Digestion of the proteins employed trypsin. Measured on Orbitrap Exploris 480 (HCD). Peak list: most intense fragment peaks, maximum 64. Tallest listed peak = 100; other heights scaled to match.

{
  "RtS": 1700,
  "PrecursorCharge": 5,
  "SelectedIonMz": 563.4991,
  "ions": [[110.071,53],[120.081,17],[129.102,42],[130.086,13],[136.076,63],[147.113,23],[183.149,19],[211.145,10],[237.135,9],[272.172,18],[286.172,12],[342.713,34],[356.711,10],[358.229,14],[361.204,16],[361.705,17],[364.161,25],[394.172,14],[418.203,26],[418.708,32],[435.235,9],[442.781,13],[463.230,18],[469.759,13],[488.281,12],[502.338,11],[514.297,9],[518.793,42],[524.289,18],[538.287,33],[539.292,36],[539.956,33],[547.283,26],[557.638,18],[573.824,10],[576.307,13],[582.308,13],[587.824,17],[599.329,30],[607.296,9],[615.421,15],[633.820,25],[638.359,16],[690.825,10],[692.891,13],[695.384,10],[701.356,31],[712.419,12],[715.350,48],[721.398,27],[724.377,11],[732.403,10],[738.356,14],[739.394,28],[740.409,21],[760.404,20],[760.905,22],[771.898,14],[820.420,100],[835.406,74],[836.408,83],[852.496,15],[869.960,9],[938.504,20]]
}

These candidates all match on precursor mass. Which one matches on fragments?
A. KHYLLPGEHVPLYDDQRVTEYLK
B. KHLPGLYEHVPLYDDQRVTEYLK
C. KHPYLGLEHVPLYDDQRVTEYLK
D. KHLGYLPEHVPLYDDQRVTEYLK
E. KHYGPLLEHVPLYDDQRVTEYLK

(D)

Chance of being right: 0.99
What each peak is: 147.113 is y1, 518.793 is y8^2, 576.307 is y9^2, 633.820 is y10^2, 715.350 is y11^2, 771.898 is y12^2, 820.420 is y13^2, 547.283 is y13^3, 869.960 is y14^2, 701.356 is y17^3, 599.329 is b5, 712.419 is b6, 356.711 is b6^2, 938.504 is b8, 469.759 is b8^2, 538.287 is b9^2, 587.824 is b10^2, 692.891 is b12^2, 129.102 is y1-H2O, 130.086 is y1-NH3, 582.308 is b5-NH3, 695.384 is b6-NH3, 183.149 is internal-LP-CO, 211.145 is internal-LP, 237.135 is internal-HV, 364.161 is internal-PEH, 463.230 is internal-PEHV, 110.071 is immonium H, 136.076 is immonium Y